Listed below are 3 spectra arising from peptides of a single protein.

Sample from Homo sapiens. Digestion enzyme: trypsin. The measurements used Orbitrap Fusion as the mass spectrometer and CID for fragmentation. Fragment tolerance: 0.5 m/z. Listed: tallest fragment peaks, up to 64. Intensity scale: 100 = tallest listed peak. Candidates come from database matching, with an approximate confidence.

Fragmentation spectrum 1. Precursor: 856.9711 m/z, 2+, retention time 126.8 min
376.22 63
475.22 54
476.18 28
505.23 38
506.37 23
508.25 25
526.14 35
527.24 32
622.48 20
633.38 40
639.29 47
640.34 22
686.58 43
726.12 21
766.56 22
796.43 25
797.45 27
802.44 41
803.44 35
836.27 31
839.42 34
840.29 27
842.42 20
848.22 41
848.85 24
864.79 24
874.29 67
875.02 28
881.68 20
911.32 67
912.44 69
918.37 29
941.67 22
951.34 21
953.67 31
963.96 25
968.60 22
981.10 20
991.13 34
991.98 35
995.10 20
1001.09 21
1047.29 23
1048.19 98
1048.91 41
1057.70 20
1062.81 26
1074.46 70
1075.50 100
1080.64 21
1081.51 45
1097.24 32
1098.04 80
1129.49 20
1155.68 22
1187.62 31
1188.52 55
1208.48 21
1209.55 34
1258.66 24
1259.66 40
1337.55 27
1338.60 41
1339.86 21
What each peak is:
- 376.22: y1 +K(tmt)
- 505.23: y2 +E
- 633.38: y3 +Q
- 796.43: y4 +Y
- 911.32: y5 +D
- 1074.46: y6 +Y
- 1187.62: y7 +L
- 1258.66: y8 +A
- 686.58: y9^2+ +L
- 526.14: b5
- 639.29: b6 +L
- 802.44: b7 +Y
- 1080.64: b9 +DY
- 1208.48: b10 +Q
- 1337.55: b11 +E
- 508.25: b5-H2O
- 848.22: p-H2O^2+
- 640.34: b6 isotope
Possible peptides:
1. ELVLALYDYQEK(tmt) (99%)

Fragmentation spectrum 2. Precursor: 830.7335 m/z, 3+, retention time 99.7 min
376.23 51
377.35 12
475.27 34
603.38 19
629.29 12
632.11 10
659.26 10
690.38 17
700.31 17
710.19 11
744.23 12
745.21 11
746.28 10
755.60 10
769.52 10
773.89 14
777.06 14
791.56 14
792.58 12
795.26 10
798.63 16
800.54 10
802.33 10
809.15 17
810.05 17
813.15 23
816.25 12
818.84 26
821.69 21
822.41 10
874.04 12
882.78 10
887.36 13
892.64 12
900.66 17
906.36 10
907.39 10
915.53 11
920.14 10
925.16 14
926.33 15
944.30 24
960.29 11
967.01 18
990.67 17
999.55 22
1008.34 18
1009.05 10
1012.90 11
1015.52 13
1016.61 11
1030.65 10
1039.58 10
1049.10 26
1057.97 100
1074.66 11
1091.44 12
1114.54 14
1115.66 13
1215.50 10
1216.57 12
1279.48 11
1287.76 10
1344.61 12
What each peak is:
- 376.23: y1 +K(tmt)
- 475.27: y2 +V
- 603.38: y3 +Q
- 690.38: y4 +S
- 791.56: y5 +T
- 906.36: y6 +D
- 700.31: y11^2+
- 773.89: y12^2+ +M(ox)
- 874.04: y14^2+ +SL
- 967.01: y16^2+ +AD
- 1074.66: y18^2+ +SQ
- 629.29: b6
- 744.23: b7 +D
- 1091.44: b10 +SLM(ox)
- 1279.48: b12 +TS
- 1008.34: b19^2+
- 1057.97: b20^2+ +V
- 999.55: b19-H2O^2+
- 1049.10: b20-H2O^2+
- 944.30: b9 or b18^2+
- 377.35: y1 isotope
Possible peptides:
1. DLNSQADSLM(ox)TSSAFDTSQVK(tmt) (99%)

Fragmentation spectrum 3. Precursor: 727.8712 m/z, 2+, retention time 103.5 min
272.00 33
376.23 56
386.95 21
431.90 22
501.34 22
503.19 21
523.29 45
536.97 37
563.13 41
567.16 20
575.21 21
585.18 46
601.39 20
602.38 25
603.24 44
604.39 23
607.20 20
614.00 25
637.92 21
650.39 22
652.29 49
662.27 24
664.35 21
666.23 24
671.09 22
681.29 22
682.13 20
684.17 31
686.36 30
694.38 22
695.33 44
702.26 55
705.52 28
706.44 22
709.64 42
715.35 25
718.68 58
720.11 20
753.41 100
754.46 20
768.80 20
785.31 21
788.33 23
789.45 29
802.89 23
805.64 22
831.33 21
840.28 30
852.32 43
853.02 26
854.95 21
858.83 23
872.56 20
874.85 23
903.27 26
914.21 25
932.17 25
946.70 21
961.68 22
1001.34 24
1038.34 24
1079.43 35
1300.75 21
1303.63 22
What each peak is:
- 376.23: y1 +K(tmt)
- 523.29: y2 +M(ox)
- 652.29: y3 +E
- 753.41: y4 +T
- 852.32: y5 +V
- 563.13: y7^2+ +SW
- 614.00: y8^2+ +T
- 603.24: b5
- 702.26: b6 +V
- 1079.43: b9 +TEM(ox)
- 585.18: b5-H2O
- 785.31: b7-H2O
- 575.21: a5
- 718.68: p-H2O^2+
- 754.46: y4 isotope
Possible peptides:
1. DLTSWVTEM(ox)K(tmt) (99%)

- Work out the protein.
  Spectrin alpha chain, non-erythrocytic 1 (SPTAN1, Q13813).